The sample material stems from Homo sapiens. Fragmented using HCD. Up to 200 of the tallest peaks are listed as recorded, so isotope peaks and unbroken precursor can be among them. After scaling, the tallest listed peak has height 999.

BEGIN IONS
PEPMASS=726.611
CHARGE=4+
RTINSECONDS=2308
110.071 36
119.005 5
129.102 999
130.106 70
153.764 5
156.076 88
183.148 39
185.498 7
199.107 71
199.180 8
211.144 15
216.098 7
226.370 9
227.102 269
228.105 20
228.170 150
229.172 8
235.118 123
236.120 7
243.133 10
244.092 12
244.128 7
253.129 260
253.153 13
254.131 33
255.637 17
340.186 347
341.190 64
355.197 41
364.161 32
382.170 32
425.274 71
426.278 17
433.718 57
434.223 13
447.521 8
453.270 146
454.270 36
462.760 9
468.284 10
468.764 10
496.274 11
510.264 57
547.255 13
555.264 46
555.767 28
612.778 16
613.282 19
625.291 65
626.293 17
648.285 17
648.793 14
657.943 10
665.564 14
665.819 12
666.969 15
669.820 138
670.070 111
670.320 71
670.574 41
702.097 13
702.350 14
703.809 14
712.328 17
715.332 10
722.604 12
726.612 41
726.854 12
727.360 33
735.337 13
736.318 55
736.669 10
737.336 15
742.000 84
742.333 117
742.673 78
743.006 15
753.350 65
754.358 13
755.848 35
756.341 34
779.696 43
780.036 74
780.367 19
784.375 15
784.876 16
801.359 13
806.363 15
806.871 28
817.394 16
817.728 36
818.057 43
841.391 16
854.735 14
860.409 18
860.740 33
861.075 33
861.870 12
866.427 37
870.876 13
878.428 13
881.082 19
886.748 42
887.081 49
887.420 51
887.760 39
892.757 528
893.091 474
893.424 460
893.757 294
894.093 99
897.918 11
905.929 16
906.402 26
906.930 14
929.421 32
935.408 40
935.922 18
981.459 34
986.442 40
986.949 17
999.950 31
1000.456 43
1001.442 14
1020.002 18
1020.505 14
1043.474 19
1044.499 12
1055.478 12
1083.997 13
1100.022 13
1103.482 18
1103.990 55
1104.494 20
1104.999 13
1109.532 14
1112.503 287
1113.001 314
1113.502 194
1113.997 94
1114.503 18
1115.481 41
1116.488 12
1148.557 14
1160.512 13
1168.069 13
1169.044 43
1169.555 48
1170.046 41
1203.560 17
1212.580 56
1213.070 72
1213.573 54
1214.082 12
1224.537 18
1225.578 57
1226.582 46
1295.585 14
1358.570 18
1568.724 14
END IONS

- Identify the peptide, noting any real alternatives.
  VKPELLPEKEETSQADQDIQDKEPH
Chance of being right: 0.99

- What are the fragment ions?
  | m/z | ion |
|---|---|
| 156.076 | y1+ |
| 253.129 | y2+ |
| 382.170 | y3+ |
| 510.264 | y4+ |
| 255.637 | y4++ |
| 625.291 | y5+ |
| 753.350 | y6+ |
| 866.427 | y7+ |
| 433.718 | y7++ |
| 981.459 | y8+ |
| 1109.532 | y9+ |
| 555.264 | y9++ |
| 1224.537 | y10+ |
| 612.778 | y10++ |
| 1295.585 | y11+ |
| 648.285 | y11++ |
| 712.328 | y12++ |
| 755.848 | y13++ |
| 806.363 | y14++ |
| 870.876 | y15++ |
| 935.408 | y16++ |
| 1112.503 | y19++ |
| 742.000 | y19+++ |
| 1169.044 | y20++ |
| 779.696 | y20+++ |
| 1225.578 | y21++ |
| 817.394 | y21+++ |
| 860.409 | y22+++ |
| 892.757 | y23+++ |
| 669.820 | y23++++ |
| 228.170 | b2+ |
| 235.118 | y2-H2O+ |
| 364.161 | y3-H2O+ |
| 735.337 | y6-H2O+ |
| 736.318 | y6-NH3+ |
| 703.809 | y12-NH3++ |
| 861.870 | y15-H2O++ |
| 1055.478 | y18-NH3++ |
| 1103.482 | y19-H2O++ |
| 1103.990 | y19-NH3++ |
| 1160.512 | y20-NH3++ |
| 211.144 | b2-NH3+ |
| 726.612 | precursor++++ |
| 199.107 | int(PE-CO) |
| 216.098 | int(SQ) |
| 227.102 | int(PE) |
| 243.133 | int(EL) |
| 244.092 | int(DQ) |
| 244.128 | int(DK) |
| 340.186 | int(PEL) |
| 355.197 | int(KPE) |
| 453.270 | int(PELL) |
| 468.284 | int(KPEL) |
| 613.282 | int(PEKEE) |
| 110.071 | imm. H |
| 228.105 | int(PE) 13C |
| 229.172 | b2+ 13C |
| 236.120 | y2-H2O+ 13C |
| 254.131 | y2+ 13C |
| 341.190 | int(PEL) 13C |
| 434.223 | y7++ 13C |
| 454.270 | int(PELL) 13C |
| 555.767 | y9++ 13C |
| 626.293 | y5+ 13C |
| 670.070 | y23++++ 13C |
| 670.320 | y23++++ 13C2 |
| 670.574 | y23++++ 13C3 |
| 742.333 | y19+++ 13C |
| 742.673 | y19+++ 13C2 |
| 743.006 | y19+++ 13C3 |
| 754.358 | y6+ 13C |
| 780.036 | y20+++ 13C |
| 780.367 | y20+++ 13C2 |
| 806.871 | y14++ 13C |
| 817.728 | y21+++ 13C |
| 818.057 | y21+++ 13C2 |
| 860.740 | y22+++ 13C |
| 861.075 | y22+++ 13C2 |
| 893.091 | y23+++ 13C |
| 893.424 | y23+++ 13C2 |
| 893.757 | y23+++ 13C3 |
| 1104.494 | y19-NH3++ 13C |
| 1104.999 | y19-NH3++ 13C2 |
| 1113.001 | y19++ 13C |
| 1113.502 | y19++ 13C2 |
| 1113.997 | y19++ 13C3 |
| 1169.555 | y20++ 13C |
| 1170.046 | y20++ 13C2 |